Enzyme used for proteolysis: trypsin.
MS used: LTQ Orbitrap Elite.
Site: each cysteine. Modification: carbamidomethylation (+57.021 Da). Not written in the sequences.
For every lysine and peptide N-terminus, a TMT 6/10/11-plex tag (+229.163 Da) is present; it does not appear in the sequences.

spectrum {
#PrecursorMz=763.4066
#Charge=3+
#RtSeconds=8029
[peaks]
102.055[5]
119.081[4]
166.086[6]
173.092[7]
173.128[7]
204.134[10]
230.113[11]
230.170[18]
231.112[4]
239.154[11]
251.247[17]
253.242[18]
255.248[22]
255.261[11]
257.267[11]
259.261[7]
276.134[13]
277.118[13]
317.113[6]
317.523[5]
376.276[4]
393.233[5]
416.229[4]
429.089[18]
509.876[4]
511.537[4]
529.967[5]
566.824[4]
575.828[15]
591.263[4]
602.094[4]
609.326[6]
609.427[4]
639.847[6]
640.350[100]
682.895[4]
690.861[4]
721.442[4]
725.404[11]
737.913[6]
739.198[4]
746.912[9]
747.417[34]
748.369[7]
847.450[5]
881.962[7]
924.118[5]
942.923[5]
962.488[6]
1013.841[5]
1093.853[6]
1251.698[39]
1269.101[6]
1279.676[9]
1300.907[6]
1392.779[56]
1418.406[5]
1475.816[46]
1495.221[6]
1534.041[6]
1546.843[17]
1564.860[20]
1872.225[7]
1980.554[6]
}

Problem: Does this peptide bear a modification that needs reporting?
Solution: No reportable modification.

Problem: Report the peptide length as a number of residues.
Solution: The peptide has 16 residues.

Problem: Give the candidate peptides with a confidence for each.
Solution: YKPESSEITAESITQF
How sure: 99%

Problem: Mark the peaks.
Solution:
102.06	imm E
166.09	y1
173.09	internal TA
230.11	internal TQ
230.17	cleaved tag
276.13	y2-H2O
277.12	y2-NH3
393.23	b1
566.82	b6-H2O^2
575.83	b6^2
640.35	b7^2
747.42	b9^2
847.45	b11^2
881.96	b12-H2O^2
1392.78	b8
1475.82	b9-H2O
1546.84	b10-H2O
1564.86	b10

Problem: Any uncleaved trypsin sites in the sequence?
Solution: Zero missed sites.

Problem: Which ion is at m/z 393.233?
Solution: m/z 393.233 represents b1, namely the first residue (Y), charge 1+.

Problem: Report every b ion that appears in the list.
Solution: b1, b6, b7, b8, b9, b10 and b11.

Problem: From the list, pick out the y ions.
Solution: y1.